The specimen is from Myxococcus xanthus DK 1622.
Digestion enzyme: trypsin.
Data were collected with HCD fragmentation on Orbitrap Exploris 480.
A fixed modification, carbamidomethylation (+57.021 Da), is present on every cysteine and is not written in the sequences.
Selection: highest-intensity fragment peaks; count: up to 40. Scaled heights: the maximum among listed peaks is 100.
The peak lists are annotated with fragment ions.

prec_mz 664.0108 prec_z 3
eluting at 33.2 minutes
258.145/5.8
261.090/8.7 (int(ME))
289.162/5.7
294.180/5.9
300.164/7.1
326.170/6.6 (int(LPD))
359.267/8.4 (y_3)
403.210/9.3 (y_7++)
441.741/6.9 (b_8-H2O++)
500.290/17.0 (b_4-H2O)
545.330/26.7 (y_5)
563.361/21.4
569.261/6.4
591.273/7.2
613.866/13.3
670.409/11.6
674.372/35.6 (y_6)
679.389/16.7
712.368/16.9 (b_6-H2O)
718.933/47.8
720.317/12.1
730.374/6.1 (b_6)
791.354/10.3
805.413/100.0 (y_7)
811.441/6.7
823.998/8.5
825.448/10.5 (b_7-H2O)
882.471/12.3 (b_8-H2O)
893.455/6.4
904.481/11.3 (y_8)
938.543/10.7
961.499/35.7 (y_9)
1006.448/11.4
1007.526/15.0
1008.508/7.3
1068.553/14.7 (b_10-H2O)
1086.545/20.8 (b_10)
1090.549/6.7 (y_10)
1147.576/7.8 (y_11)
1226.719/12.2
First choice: EFKLPDLGEGVMEGELVK
Match probability: 99%
Formula: C89H144N20O29S
Calculated monoisotopic mass: 1989.0129 Da
Precursor mass error: -1.2 ppm
Explained intensity: 59%
Bond coverage: 9 of 17
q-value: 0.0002
Observed mass: 1989.011 Da
Cleavage: one end was not made by the enzyme
Residues whose order the peaks leave open: E1-D6, G14-E15, L16-K18